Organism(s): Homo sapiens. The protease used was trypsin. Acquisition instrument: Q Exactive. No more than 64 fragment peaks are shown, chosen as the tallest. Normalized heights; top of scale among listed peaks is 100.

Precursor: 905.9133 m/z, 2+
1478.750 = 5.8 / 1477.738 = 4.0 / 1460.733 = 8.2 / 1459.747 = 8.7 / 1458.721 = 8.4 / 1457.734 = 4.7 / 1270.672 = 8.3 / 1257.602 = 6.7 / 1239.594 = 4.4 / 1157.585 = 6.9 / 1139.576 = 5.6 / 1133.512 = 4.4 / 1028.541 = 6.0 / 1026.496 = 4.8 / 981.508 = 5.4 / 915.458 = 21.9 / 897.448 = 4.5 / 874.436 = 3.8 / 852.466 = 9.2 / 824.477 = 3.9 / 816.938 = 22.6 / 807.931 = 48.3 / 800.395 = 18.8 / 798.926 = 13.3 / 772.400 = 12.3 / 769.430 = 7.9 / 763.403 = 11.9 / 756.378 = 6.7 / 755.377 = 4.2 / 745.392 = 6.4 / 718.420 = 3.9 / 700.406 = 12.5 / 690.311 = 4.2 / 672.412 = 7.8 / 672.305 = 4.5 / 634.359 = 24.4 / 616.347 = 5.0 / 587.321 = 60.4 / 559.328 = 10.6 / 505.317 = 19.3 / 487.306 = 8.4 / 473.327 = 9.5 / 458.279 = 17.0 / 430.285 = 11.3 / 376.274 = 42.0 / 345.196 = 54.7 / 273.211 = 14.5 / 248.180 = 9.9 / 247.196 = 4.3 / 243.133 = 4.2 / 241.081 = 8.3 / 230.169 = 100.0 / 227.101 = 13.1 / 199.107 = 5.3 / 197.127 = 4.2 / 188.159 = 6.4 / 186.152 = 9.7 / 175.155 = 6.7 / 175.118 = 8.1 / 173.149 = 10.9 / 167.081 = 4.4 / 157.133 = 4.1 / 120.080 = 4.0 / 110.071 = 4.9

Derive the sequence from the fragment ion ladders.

The 2+ precursor ion, m/z 905.9133, has neutral mass 1809.812 Da.

y series, read from the C-terminus, beginning at water plus a proton (19.018):
y1 376.274: +357.256 = K(+229.16)
y2 505.317: +129.043 = E
y3 634.359: +129.042 = E
y4 763.403: +129.044 = E
The gap from the last y ion to the whole peptide (MH+) is 1047.42, which corresponds to an unassigned stretch

b ions in order from the N-terminus, measured from a proton (1.007):
b1 345.196: +344.189 = D with the terminal +229.16
b2 458.279: +113.083 = L/I
b3 587.321: +129.042 = E
b4 700.406: +113.085 = L/I

Joining the ladders at b 700.406 and y 763.403: 348.02 = an unassigned stretch

Reading, N- to C-terminus: [TMT6plex]-DLEL<gap 348.02>EEEK[TMT6plex] (unresolved stretches are given as masses). Any L could be I.

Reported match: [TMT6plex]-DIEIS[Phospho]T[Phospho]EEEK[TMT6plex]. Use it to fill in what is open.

The gap of 348.02 is S[Phospho]T[Phospho], calculated 348.012.
The peptide's calculated mass is 1809.809 Da.

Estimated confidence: 99%
Annotated peaks: {"230.169": "intact tag", "345.196": "b1", "376.274": "y1", "430.285": "a2", "458.279": "b2", "487.306": "y2-H2O", "505.317": "y2", "559.328": "a3", "587.321": "b3", "616.347": "y3-H2O", "634.359": "y3", "672.412": "a4", "700.406": "b4", "745.392": "y4-H2O", "763.403": "y4", "769.430": "b5-H3PO4"}